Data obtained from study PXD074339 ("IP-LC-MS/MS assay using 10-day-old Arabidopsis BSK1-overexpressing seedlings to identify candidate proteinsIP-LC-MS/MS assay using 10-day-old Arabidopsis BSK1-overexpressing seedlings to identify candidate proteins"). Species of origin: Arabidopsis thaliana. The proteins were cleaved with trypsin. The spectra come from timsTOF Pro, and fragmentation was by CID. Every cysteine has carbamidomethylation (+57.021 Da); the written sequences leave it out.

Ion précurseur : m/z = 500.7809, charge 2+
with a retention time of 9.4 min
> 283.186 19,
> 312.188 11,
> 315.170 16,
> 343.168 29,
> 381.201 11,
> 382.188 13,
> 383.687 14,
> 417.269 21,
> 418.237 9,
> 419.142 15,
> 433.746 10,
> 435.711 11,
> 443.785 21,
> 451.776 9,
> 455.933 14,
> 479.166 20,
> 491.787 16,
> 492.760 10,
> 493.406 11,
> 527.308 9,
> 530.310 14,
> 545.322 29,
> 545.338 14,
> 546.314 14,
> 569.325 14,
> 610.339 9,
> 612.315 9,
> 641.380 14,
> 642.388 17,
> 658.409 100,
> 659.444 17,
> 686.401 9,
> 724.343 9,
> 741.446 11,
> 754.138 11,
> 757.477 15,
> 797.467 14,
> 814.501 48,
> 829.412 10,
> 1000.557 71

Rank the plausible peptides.
* DAGVLQNRK, 99%

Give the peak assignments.
315.17 -> a4, 343.17 -> b4, 491.79 -> parent-H2O^2, 545.32 -> y4, 641.38 -> y5-NH3, 658.41 -> y5, 757.48 -> y6, 797.47 -> y7-NH3, 814.50 -> y7

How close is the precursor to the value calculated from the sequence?
Using the theoretical m/z of 500.7803, one obtains an error of +1.1 ppm.